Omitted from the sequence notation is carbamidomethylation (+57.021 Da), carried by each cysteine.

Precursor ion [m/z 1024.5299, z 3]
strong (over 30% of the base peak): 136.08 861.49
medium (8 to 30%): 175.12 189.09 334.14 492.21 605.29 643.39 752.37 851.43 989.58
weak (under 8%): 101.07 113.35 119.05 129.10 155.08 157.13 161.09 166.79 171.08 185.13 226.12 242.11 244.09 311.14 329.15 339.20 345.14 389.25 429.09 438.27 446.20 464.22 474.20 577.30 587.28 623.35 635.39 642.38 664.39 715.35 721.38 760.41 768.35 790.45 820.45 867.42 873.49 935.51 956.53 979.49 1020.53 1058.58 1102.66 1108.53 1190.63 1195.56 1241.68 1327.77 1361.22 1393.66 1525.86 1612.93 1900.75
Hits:
1. TSYPGSSYIFVQESPTPQIKPEYLALR	90%
Elemental formula: C142H215N33O43
Bonds covered: 11 of 26
Protein: Polynucleotide 5'-hydroxyl-kinase NOL9 (NOL9, Q5SY16)
Location: 236-262
Taxon: Homo sapiens
Precursor neutral mass: 3070.568 Da
Residues the ladder does not order: T1-S2, Y3-I9, F10-V11, Q12-E13, P15-T16, P17-Q18, P21-E22, Y23-L26
Fragment annotation:
- 101.07: Imm-Q
- 136.08: Imm-Y
- 155.08: internal PG
- 157.13: internal LA-CO
- 161.09: a2
- 171.08: b2-H2O
- 175.12: y1
- 185.13: internal LA
- 189.09: b2
- 226.12: internal PQ
- 242.11: internal PGS
- 329.15: internal PGSS
- 334.14: b3-H2O
- 339.20: internal PQI
- 345.14: internal QES
- 492.21: internal PGSSY
- 605.29: internal PGSSYI
- 635.39: y5
- 664.39: y11++
- 861.49: y7
- 935.51: y16++
- 989.58: y8
- 1058.58: y18++
- 1102.66: y9
- 1327.77: y11
- 1525.86: y13
- 1612.93: y14

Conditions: This one is from Homo sapiens. Conditions of this sample: clinical group: histologically normal; time: adult; material: CD4+ T cells; extract: basic reversed-phase peptide fractionation; method: basic reversed-phase fractionation, LTQ Orbitrap Velos; fraction: 13. Ions fragmented via HCD.